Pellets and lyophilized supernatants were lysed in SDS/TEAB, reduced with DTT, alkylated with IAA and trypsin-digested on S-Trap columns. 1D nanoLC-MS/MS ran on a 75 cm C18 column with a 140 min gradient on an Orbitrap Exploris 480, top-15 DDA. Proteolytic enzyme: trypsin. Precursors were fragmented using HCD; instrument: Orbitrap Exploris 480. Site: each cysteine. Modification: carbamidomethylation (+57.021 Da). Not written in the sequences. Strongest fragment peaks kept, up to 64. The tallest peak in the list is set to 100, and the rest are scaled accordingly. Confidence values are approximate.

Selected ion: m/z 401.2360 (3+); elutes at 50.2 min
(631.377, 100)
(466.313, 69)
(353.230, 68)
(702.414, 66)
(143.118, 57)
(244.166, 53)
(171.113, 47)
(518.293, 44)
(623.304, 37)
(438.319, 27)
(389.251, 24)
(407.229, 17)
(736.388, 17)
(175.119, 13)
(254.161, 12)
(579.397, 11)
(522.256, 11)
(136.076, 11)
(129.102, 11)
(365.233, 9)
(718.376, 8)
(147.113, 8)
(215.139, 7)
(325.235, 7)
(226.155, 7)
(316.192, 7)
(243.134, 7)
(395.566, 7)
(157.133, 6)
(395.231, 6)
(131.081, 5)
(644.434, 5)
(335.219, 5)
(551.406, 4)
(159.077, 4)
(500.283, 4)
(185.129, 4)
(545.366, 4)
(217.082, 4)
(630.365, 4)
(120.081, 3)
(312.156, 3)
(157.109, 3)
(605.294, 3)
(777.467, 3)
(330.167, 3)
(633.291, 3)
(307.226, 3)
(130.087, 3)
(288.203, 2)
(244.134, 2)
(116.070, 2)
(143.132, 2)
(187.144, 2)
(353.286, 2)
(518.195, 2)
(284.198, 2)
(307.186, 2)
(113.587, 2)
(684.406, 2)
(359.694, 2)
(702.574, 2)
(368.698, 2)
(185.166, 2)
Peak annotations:
y(1): 147.113
y(2): 244.166
y(3): 407.229
y(4): 522.256
y(5): 623.304
y(5)^2: 312.156
y(6): 736.388
y(6)^2: 368.698
b(2): 254.161
b(3): 353.230
b(4): 466.313
b(5): 579.397
y(1)-18: 129.102
y(1)-17: 130.087
y(2)-18: 226.155
y(5)-18: 605.294
y(6)-18: 718.376
y(6)-18^2: 359.694
b(3)-18: 335.219
b(7)-18: 777.467
a(3): 325.235
a(4): 438.319
a(5): 551.406
parent-18^3: 395.231
int. LT-28: 187.144
int. LT: 215.139
int. TD: 217.082
int. LTD: 330.167
imm Y: 136.076
parent-18^3+i: 395.566
Top candidate: RPVILTDYPK
Conf.: 0.99
Mods: none; Formula: C56H92N14O15; Calculated mass: 1200.6867 Da; Error: -0.4 ppm; Backbone bonds with an ion: 8 of 9; Precursor neutral mass: 1200.686 Da
Apparently also in the isolation window: VALETLR, charge 2, m/z 401.25; its peaks: b(2) 171.113, y(1) 175.119, b(3) 284.198, y(2) 288.203, y(3) 389.251, y(4) 518.293, y(5) 631.377, y(6) 702.414